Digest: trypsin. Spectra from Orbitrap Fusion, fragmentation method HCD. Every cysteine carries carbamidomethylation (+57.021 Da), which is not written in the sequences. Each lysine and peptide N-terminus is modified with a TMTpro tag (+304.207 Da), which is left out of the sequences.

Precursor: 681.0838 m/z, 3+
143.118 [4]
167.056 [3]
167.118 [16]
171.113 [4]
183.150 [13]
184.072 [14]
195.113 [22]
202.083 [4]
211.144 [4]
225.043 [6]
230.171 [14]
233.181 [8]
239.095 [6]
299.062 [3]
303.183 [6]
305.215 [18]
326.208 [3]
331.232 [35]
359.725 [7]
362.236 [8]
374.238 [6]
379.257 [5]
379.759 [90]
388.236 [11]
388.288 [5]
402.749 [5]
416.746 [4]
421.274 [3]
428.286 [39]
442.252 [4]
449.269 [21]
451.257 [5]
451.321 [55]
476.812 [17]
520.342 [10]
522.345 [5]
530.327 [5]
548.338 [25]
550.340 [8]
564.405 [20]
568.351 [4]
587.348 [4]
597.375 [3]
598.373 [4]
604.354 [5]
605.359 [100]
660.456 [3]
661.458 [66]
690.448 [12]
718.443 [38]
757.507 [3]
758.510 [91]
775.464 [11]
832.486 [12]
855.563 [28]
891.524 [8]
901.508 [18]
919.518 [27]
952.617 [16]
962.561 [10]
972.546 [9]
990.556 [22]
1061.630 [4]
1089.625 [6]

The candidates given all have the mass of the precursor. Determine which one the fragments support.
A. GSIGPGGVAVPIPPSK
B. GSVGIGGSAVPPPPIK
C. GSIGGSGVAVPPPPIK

Answer: B (GSVGIGGSAVPPPPIK).

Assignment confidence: confident, 99%
Matched peaks:
b4: 605.359
y4: 758.510
y4(2+): 379.759
y3: 661.458
y1: 451.321
y5(2+): 428.286
b5: 718.443
y3(2+): 331.232
y5: 855.563
b8: 919.518
b3: 548.338
b9: 990.556
internal-PP: 195.113
b2: 449.269
y2: 564.405
cleaved tag: 305.215
b8-H2O: 901.508
y6(2+): 476.812
internal-PP-CO: 167.118
y6: 952.617
internal-GGS-H2O: 184.072
internal-PI-CO: 183.150
b7: 832.486
a5: 690.448
b6: 775.464
a3: 520.342
a9: 962.561
b9-H2O: 972.546
b1: 362.236
a8: 891.524
b10: 1089.625
b3-H2O: 530.327
internal-PI: 211.144
internal-GI-CO: 143.118
a10: 1061.630
internal-GI: 171.113
internal-GGS: 202.083
b4-H2O: 587.348
a2: 421.274